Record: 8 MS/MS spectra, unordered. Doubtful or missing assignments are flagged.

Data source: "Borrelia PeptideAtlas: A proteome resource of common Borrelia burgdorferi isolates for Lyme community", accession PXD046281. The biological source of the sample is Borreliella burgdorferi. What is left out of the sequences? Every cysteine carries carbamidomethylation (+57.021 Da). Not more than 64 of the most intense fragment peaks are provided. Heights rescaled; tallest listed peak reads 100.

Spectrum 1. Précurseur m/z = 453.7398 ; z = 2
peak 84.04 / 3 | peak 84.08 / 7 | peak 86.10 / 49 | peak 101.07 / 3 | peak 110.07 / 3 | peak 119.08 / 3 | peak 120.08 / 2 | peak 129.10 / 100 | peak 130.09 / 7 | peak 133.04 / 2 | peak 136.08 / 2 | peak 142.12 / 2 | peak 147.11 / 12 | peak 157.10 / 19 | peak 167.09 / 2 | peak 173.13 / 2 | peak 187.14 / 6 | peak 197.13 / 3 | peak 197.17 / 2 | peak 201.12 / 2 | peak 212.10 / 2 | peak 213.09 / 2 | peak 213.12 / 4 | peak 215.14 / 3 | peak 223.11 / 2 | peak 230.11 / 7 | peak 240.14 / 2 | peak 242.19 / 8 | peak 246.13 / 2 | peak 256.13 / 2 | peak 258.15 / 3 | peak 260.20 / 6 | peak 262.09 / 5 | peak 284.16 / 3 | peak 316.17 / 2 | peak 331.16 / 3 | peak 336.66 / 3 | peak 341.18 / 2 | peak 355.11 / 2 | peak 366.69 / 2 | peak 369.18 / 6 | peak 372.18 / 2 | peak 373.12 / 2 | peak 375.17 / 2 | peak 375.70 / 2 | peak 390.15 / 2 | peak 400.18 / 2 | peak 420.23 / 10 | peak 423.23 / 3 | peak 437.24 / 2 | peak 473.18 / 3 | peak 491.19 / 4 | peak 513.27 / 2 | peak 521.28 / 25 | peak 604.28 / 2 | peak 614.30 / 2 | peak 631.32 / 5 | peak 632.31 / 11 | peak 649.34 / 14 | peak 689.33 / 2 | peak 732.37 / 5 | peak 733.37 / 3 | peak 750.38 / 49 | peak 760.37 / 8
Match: [+42.0106]-ITQTCIK as its M+1 isotope - 90%
Fragment matches:
peak 84.04 / 3 (Imm-Q-NH3) | peak 84.08 / 7 (Imm-K-NH3) | peak 86.10 / 49 (Imm-L/I) | peak 101.07 / 3 (Imm-Q) | peak 110.07 / 3 (unassigned) | peak 119.08 / 3 (unassigned) | peak 120.08 / 2 (unassigned) | peak 129.10 / 100 (y1-H2O) | peak 130.09 / 7 (y1-NH3) | peak 133.04 / 2 (Imm-C(cam)) | peak 136.08 / 2 (unassigned) | peak 142.12 / 2 (unassigned) | peak 147.11 / 12 (y1) | peak 157.10 / 19 (unassigned) | peak 167.09 / 2 (unassigned) | peak 173.13 / 2 (unassigned) | peak 187.14 / 6 (unassigned) | peak 197.13 / 3 (unassigned) | peak 197.17 / 2 (unassigned) | peak 201.12 / 2 (unassigned) | peak 212.10 / 2 (internal TQ-H2O) | peak 213.09 / 2 (unassigned) | peak 213.12 / 4 (unassigned) | peak 215.14 / 3 (unassigned) | peak 223.11 / 2 (unassigned) | peak 230.11 / 7 (internal TQ) | peak 240.14 / 2 (unassigned) | peak 242.19 / 8 (y2-H2O) | peak 246.13 / 2 (unassigned) | peak 256.13 / 2 (unassigned) | peak 258.15 / 3 (unassigned) | peak 260.20 / 6 (y2) | peak 262.09 / 5 (internal TC) | peak 284.16 / 3 (unassigned) | peak 316.17 / 2 (y5-H2O^2) | peak 331.16 / 3 (internal TQT) | peak 336.66 / 3 (unassigned) | peak 341.18 / 2 (unassigned) | peak 355.11 / 2 (unassigned) | peak 366.69 / 2 (y6-H2O^2) | peak 369.18 / 6 (unassigned) | peak 372.18 / 2 (unassigned) | peak 373.12 / 2 (unassigned) | peak 375.17 / 2 (internal TCI) | peak 375.70 / 2 (y6^2) | peak 390.15 / 2 (internal QTC) | peak 400.18 / 2 (unassigned) | peak 420.23 / 10 (y3) | peak 423.23 / 3 (unassigned) | peak 437.24 / 2 (unassigned) | peak 473.18 / 3 (unassigned) | peak 491.19 / 4 (internal TQTC) | peak 513.27 / 2 (unassigned) | peak 521.28 / 25 (y4) | peak 604.28 / 2 (unassigned) | peak 614.30 / 2 (unassigned) | peak 631.32 / 5 (y5-H2O) | peak 632.31 / 11 (y5-NH3) | peak 649.34 / 14 (y5) | peak 689.33 / 2 (unassigned) | peak 732.37 / 5 (y6-H2O) | peak 733.37 / 3 (y6-H2O iso1) | peak 750.38 / 49 (y6) | peak 760.37 / 8 (unassigned)

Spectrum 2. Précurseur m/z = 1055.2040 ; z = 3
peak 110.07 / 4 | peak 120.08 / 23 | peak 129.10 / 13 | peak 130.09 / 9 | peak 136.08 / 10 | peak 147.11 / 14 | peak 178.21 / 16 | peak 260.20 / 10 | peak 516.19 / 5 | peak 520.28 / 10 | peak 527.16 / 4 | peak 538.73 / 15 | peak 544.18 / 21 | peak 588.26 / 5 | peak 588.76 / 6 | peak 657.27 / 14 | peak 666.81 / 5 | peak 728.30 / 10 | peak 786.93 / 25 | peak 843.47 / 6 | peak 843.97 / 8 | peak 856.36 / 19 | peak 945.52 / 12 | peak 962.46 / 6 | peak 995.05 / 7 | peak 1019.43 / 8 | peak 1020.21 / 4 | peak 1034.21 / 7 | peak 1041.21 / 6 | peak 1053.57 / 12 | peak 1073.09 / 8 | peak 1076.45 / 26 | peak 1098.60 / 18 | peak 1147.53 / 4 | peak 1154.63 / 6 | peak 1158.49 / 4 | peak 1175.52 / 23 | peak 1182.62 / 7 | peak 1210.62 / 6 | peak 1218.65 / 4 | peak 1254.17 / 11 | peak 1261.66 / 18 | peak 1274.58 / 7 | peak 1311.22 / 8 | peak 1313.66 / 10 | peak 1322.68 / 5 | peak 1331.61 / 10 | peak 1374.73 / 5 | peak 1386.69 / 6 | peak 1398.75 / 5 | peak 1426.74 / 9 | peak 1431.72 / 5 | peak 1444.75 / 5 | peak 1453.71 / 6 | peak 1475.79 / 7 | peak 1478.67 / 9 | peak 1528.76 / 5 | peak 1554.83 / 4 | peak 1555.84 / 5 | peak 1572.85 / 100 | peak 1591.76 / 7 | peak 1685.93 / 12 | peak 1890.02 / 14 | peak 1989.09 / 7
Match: [+42.0106]-M[+15.9949]SEHLAQ[+0.9840]YGVVGFLPTLYPRPIDEMIK - 90%
Fragment matches:
peak 110.07 / 4 (Imm-H) | peak 120.08 / 23 (Imm-F) | peak 129.10 / 13 (y1-H2O) | peak 130.09 / 9 (y1-NH3) | peak 136.08 / 10 (Imm-Y) | peak 147.11 / 14 (y1) | peak 178.21 / 16 (unassigned) | peak 260.20 / 10 (y2) | peak 516.19 / 5 (unassigned) | peak 520.28 / 10 (y4) | peak 527.16 / 4 (unassigned) | peak 538.73 / 15 (b9^2) | peak 544.18 / 21 (unassigned) | peak 588.26 / 5 (b10^2) | peak 588.76 / 6 (b10^2 iso1) | peak 657.27 / 14 (unassigned) | peak 666.81 / 5 (unassigned) | peak 728.30 / 10 (unassigned) | peak 786.93 / 25 (y13^2) | peak 843.47 / 6 (y14^2) | peak 843.97 / 8 (y14^2 iso1) | peak 856.36 / 19 (b7) | peak 945.52 / 12 (y16^2) | peak 962.46 / 6 (unassigned) | peak 995.05 / 7 (y17^2) | peak 1019.43 / 8 (b8) | peak 1020.21 / 4 (unassigned) | peak 1034.21 / 7 (unassigned) | peak 1041.21 / 6 (unassigned) | peak 1053.57 / 12 (unassigned) | peak 1073.09 / 8 (y19^2) | peak 1076.45 / 26 (b9) | peak 1098.60 / 18 (y9) | peak 1147.53 / 4 (a10) | peak 1154.63 / 6 (y20^2) | peak 1158.49 / 4 (b10-NH3) | peak 1175.52 / 23 (b10) | peak 1182.62 / 7 (unassigned) | peak 1210.62 / 6 (y21-NH3^2) | peak 1218.65 / 4 (unassigned) | peak 1254.17 / 11 (unassigned) | peak 1261.66 / 18 (y10) | peak 1274.58 / 7 (b11) | peak 1311.22 / 8 (y23^2) | peak 1313.66 / 10 (b23-H2O^2) | peak 1322.68 / 5 (b23^2) | peak 1331.61 / 10 (b12) | peak 1374.73 / 5 (y11) | peak 1386.69 / 6 (unassigned) | peak 1398.75 / 5 (unassigned) | peak 1426.74 / 9 (unassigned) | peak 1431.72 / 5 (unassigned) | peak 1444.75 / 5 (unassigned) | peak 1453.71 / 6 (unassigned) | peak 1475.79 / 7 (y12) | peak 1478.67 / 9 (b13) | peak 1528.76 / 5 (unassigned) | peak 1554.83 / 4 (y13-H2O) | peak 1555.84 / 5 (y13-NH3) | peak 1572.85 / 100 (y13) | peak 1591.76 / 7 (b14) | peak 1685.93 / 12 (y14) | peak 1890.02 / 14 (y16) | peak 1989.09 / 7 (y17)

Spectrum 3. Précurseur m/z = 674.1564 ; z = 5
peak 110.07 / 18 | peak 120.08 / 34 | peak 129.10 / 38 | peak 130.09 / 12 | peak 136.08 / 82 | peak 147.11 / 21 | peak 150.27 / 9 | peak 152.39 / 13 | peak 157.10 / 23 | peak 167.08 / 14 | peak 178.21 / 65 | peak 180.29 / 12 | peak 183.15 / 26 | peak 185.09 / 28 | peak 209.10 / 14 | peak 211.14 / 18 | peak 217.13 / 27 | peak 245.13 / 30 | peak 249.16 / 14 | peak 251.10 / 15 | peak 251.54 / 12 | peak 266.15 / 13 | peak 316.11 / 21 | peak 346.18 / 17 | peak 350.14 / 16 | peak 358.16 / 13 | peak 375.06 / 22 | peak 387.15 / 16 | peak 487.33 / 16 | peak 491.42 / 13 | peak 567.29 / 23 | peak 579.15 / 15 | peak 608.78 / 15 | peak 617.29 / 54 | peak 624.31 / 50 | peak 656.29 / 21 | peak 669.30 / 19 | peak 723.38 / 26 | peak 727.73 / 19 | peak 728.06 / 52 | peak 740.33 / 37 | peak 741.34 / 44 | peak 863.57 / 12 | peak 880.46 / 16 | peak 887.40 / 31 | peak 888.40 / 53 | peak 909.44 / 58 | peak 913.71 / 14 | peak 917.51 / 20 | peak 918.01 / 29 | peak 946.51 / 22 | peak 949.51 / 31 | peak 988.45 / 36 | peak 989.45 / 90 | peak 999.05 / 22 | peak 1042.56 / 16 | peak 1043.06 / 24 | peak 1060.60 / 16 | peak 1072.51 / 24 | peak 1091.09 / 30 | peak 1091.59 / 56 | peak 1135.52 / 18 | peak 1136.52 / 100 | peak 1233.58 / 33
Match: not identified

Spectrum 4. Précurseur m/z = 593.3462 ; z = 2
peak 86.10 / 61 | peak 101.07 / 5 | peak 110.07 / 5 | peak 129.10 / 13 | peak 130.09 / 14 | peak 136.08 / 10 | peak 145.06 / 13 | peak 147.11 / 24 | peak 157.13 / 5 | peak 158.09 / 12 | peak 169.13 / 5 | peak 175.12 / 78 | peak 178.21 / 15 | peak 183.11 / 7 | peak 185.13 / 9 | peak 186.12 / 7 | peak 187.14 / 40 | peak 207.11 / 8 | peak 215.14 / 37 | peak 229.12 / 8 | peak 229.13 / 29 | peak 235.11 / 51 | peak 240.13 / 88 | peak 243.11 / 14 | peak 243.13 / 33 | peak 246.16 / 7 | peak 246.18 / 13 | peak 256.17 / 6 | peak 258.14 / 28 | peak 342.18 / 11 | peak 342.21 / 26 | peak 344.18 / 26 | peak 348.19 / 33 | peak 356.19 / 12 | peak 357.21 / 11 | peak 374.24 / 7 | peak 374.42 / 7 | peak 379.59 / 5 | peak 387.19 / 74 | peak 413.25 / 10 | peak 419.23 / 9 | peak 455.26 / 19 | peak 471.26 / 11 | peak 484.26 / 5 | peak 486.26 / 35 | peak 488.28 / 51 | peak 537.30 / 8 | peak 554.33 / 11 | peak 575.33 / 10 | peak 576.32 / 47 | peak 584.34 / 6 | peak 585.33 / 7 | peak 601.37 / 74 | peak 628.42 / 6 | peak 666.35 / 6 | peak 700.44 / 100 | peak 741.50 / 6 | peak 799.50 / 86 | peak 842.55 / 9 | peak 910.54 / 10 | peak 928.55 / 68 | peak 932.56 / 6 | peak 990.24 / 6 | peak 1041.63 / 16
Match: [+42.0106]-TLEVVLNQVK as its M+1 isotope - 90%
Fragment matches:
peak 86.10 / 61 (Imm-L/I) | peak 101.07 / 5 (Imm-Q) | peak 110.07 / 5 (unassigned) | peak 129.10 / 13 (y1-H2O) | peak 130.09 / 14 (y1-NH3) | peak 136.08 / 10 (unassigned) | peak 145.06 / 13 (unassigned) | peak 147.11 / 24 (y1) | peak 157.13 / 5 (unassigned) | peak 158.09 / 12 (unassigned) | peak 169.13 / 5 (unassigned) | peak 175.12 / 78 (unassigned) | peak 178.21 / 15 (unassigned) | peak 183.11 / 7 (unassigned) | peak 185.13 / 9 (unassigned) | peak 186.12 / 7 (unassigned) | peak 187.14 / 40 (unassigned) | peak 207.11 / 8 (unassigned) | peak 215.14 / 37 (unassigned) | peak 229.12 / 8 (unassigned) | peak 229.13 / 29 (unassigned) | peak 235.11 / 51 (unassigned) | peak 240.13 / 88 (unassigned) | peak 243.11 / 14 (unassigned) | peak 243.13 / 33 (unassigned) | peak 246.16 / 7 (unassigned) | peak 246.18 / 13 (y2) | peak 256.17 / 6 (unassigned) | peak 258.14 / 28 (unassigned) | peak 342.18 / 11 (internal NQV) | peak 342.21 / 26 (unassigned) | peak 344.18 / 26 (unassigned) | peak 348.19 / 33 (unassigned) | peak 356.19 / 12 (internal LNQ) | peak 357.21 / 11 (y3-NH3) | peak 374.24 / 7 (y3) | peak 374.42 / 7 (unassigned) | peak 379.59 / 5 (unassigned) | peak 387.19 / 74 (unassigned) | peak 413.25 / 10 (unassigned) | peak 419.23 / 9 (unassigned) | peak 455.26 / 19 (internal VLNQ) | peak 471.26 / 11 (y4-NH3) | peak 484.26 / 5 (unassigned) | peak 486.26 / 35 (unassigned) | peak 488.28 / 51 (y4) | peak 537.30 / 8 (unassigned) | peak 554.33 / 11 (unassigned) | peak 575.33 / 10 (unassigned) | peak 576.32 / 47 (unassigned) | peak 584.34 / 6 (unassigned) | peak 585.33 / 7 (unassigned) | peak 601.37 / 74 (y5) | peak 628.42 / 6 (unassigned) | peak 666.35 / 6 (unassigned) | peak 700.44 / 100 (y6) | peak 741.50 / 6 (unassigned) | peak 799.50 / 86 (y7) | peak 842.55 / 9 (unassigned) | peak 910.54 / 10 (y8-H2O) | peak 928.55 / 68 (y8) | peak 932.56 / 6 (unassigned) | peak 990.24 / 6 (unassigned) | peak 1041.63 / 16 (y9)

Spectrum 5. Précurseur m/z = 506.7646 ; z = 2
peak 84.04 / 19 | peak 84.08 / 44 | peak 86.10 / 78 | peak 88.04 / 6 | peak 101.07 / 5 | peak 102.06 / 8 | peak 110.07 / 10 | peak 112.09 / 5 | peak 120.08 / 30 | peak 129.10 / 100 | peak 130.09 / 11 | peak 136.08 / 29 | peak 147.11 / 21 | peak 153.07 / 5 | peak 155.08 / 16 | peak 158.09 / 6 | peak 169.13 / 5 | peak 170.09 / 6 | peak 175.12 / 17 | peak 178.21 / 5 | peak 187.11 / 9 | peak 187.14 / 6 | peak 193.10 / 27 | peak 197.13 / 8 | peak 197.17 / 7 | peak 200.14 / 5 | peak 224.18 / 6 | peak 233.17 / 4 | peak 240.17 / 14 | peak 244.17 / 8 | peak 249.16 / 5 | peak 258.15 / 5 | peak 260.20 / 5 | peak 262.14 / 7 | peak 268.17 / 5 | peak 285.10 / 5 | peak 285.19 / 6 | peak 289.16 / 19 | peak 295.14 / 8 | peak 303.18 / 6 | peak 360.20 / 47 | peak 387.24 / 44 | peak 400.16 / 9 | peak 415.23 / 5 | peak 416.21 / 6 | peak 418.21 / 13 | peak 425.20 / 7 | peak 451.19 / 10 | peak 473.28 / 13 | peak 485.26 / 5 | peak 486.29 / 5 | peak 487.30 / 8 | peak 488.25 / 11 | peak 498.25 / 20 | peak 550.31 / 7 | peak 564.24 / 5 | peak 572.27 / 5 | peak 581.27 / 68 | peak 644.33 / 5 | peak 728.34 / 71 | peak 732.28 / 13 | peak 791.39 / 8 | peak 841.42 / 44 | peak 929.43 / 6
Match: unidentified

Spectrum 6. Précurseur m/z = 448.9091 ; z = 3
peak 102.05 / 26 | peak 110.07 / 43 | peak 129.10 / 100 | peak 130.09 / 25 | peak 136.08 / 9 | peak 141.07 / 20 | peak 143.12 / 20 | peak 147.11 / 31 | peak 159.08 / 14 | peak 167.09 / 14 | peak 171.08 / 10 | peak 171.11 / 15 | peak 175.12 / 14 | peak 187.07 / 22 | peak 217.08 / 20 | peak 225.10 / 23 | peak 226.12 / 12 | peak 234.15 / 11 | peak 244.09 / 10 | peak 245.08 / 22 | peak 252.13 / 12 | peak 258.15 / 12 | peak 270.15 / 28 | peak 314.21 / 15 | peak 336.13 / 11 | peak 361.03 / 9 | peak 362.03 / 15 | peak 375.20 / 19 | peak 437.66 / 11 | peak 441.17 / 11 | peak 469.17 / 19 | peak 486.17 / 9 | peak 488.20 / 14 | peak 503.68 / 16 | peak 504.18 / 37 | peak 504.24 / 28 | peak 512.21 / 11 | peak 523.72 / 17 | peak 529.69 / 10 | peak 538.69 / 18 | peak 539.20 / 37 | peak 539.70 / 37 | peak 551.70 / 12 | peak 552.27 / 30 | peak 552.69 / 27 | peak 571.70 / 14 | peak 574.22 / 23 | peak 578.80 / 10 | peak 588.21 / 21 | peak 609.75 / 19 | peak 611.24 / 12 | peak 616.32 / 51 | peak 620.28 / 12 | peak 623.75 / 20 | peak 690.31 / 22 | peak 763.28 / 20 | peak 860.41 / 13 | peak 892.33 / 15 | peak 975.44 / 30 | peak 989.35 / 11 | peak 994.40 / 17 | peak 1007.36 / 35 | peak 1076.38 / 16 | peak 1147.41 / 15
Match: no peptide assigned

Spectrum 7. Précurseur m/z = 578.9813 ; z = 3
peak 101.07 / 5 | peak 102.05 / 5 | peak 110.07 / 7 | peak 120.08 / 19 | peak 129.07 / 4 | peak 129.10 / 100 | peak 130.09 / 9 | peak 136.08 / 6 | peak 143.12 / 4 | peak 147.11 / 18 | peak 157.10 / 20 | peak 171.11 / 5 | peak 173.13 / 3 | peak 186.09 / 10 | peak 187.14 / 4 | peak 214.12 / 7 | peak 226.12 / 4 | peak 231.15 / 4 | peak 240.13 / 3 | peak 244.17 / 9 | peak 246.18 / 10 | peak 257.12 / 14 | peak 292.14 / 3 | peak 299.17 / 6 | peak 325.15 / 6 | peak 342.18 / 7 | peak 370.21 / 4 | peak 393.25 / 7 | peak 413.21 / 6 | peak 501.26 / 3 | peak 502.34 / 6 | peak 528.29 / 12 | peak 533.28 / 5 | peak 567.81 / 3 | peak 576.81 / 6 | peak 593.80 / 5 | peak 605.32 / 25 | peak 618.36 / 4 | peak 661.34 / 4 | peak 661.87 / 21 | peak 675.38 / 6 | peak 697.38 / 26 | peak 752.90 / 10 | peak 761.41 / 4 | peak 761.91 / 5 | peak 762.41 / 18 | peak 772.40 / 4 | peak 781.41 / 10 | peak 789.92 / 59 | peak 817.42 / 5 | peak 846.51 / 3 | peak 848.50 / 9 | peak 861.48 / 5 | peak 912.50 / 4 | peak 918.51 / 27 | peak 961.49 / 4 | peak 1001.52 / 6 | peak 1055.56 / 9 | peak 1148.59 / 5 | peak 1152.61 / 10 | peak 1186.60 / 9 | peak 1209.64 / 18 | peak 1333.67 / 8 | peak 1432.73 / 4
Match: [+42.0106]-IGQALGPHGVSGPQFVK as its M+1 isotope - 60% or [+42.0106]-IGQ[+0.9840]ALGPHGVSGPQFVK - 30%
A deamidated peptide is hard to tell from a heavier isotope of the unmodified one.
Fragment matches (top candidate):
peak 101.07 / 5 (Imm-Q) | peak 102.05 / 5 (unassigned) | peak 110.07 / 7 (Imm-H) | peak 120.08 / 19 (Imm-F) | peak 129.07 / 4 (unassigned) | peak 129.10 / 100 (y1-H2O) | peak 130.09 / 9 (y1-NH3) | peak 136.08 / 6 (unassigned) | peak 143.12 / 4 (internal LG-CO) | peak 147.11 / 18 (y1) | peak 157.10 / 20 (internal GV) | peak 171.11 / 5 (internal LG) | peak 173.13 / 3 (unassigned) | peak 186.09 / 10 (internal GQ) | peak 187.14 / 4 (unassigned) | peak 214.12 / 7 (unassigned) | peak 226.12 / 4 (internal PQ) | peak 231.15 / 4 (unassigned) | peak 240.13 / 3 (unassigned) | peak 244.17 / 9 (unassigned) | peak 246.18 / 10 (y2) | peak 257.12 / 14 (internal GQA) | peak 292.14 / 3 (internal GPH) | peak 299.17 / 6 (unassigned) | peak 325.15 / 6 (unassigned) | peak 342.18 / 7 (unassigned) | peak 370.21 / 4 (internal GQAL) | peak 393.25 / 7 (y3) | peak 413.21 / 6 (unassigned) | peak 501.26 / 3 (unassigned) | peak 502.34 / 6 (unassigned) | peak 528.29 / 12 (y10^2) | peak 533.28 / 5 (unassigned) | peak 567.81 / 3 (y11-H2O^2) | peak 576.81 / 6 (y11^2) | peak 593.80 / 5 (unassigned) | peak 605.32 / 25 (y12^2) | peak 618.36 / 4 (y5) | peak 661.34 / 4 (unassigned) | peak 661.87 / 21 (y13^2) | peak 675.38 / 6 (y6) | peak 697.38 / 26 (y14^2) | peak 752.90 / 10 (y15-NH3^2) | peak 761.41 / 4 (y15^2) | peak 761.91 / 5 (y15^2 iso1) | peak 762.41 / 18 (y7) | peak 772.40 / 4 (unassigned) | peak 781.41 / 10 (y16-NH3^2) | peak 789.92 / 59 (y16^2) | peak 817.42 / 5 (unassigned) | peak 846.51 / 3 (unassigned) | peak 848.50 / 9 (unassigned) | peak 861.48 / 5 (y8) | peak 912.50 / 4 (unassigned) | peak 918.51 / 27 (y9) | peak 961.49 / 4 (unassigned) | peak 1001.52 / 6 (unassigned) | peak 1055.56 / 9 (y10) | peak 1148.59 / 5 (unassigned) | peak 1152.61 / 10 (y11) | peak 1186.60 / 9 (unassigned) | peak 1209.64 / 18 (y12) | peak 1333.67 / 8 (unassigned) | peak 1432.73 / 4 (unassigned)

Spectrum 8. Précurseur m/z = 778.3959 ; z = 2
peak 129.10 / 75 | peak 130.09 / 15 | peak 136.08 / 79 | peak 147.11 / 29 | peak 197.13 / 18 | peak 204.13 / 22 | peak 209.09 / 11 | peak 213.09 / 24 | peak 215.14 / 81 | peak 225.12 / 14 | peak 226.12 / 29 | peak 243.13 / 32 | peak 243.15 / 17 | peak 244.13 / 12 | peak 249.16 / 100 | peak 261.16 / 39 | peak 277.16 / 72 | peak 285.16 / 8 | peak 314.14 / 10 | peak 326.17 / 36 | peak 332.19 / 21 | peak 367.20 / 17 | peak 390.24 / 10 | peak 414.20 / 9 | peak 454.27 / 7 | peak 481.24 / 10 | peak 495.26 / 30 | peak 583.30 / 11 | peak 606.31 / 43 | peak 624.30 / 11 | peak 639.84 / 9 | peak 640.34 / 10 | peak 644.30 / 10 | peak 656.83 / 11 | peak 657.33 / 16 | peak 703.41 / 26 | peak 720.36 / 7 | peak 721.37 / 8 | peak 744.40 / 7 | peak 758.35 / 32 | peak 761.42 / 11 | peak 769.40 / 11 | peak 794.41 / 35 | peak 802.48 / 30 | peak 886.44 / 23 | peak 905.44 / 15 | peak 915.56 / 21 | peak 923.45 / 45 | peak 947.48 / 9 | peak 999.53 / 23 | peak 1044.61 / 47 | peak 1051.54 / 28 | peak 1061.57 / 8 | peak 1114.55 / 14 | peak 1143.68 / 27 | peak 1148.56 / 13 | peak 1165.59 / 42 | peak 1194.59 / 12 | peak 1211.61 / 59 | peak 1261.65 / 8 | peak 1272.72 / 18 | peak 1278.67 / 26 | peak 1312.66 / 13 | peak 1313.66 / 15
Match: LYLNKEGLEYANK as its M+1 isotope - 90%
Fragment matches:
peak 129.10 / 75 (y1-H2O) | peak 130.09 / 15 (y1-NH3) | peak 136.08 / 79 (Imm-Y) | peak 147.11 / 29 (y1) | peak 197.13 / 18 (unassigned) | peak 204.13 / 22 (unassigned) | peak 209.09 / 11 (unassigned) | peak 213.09 / 24 (unassigned) | peak 215.14 / 81 (internal LE-CO) | peak 225.12 / 14 (internal LE-H2O) | peak 226.12 / 29 (unassigned) | peak 243.13 / 32 (internal LE) | peak 243.15 / 17 (y2-H2O) | peak 244.13 / 12 (y2-NH3) | peak 249.16 / 100 (a2) | peak 261.16 / 39 (y2) | peak 277.16 / 72 (b2) | peak 285.16 / 8 (unassigned) | peak 314.14 / 10 (unassigned) | peak 326.17 / 36 (unassigned) | peak 332.19 / 21 (y3) | peak 367.20 / 17 (unassigned) | peak 390.24 / 10 (b3) | peak 414.20 / 9 (unassigned) | peak 454.27 / 7 (unassigned) | peak 481.24 / 10 (unassigned) | peak 495.26 / 30 (y4) | peak 583.30 / 11 (y10^2) | peak 606.31 / 43 (unassigned) | peak 624.30 / 11 (y5) | peak 639.84 / 9 (y11^2) | peak 640.34 / 10 (y11^2 iso1) | peak 644.30 / 10 (unassigned) | peak 656.83 / 11 (unassigned) | peak 657.33 / 16 (unassigned) | peak 703.41 / 26 (unassigned) | peak 720.36 / 7 (y6-NH3) | peak 721.37 / 8 (y12^2) | peak 744.40 / 7 (b6-NH3) | peak 758.35 / 32 (unassigned) | peak 761.42 / 11 (b6) | peak 769.40 / 11 (precursor-NH3^2) | peak 794.41 / 35 (y7) | peak 802.48 / 30 (unassigned) | peak 886.44 / 23 (unassigned) | peak 905.44 / 15 (y8-H2O) | peak 915.56 / 21 (unassigned) | peak 923.45 / 45 (y8) | peak 947.48 / 9 (unassigned) | peak 999.53 / 23 (unassigned) | peak 1044.61 / 47 (unassigned) | peak 1051.54 / 28 (y9) | peak 1061.57 / 8 (unassigned) | peak 1114.55 / 14 (unassigned) | peak 1143.68 / 27 (unassigned) | peak 1148.56 / 13 (y10-NH3) | peak 1165.59 / 42 (y10) | peak 1194.59 / 12 (unassigned) | peak 1211.61 / 59 (unassigned) | peak 1261.65 / 8 (y11-NH3) | peak 1272.72 / 18 (unassigned) | peak 1278.67 / 26 (y11) | peak 1312.66 / 13 (unassigned) | peak 1313.66 / 15 (unassigned)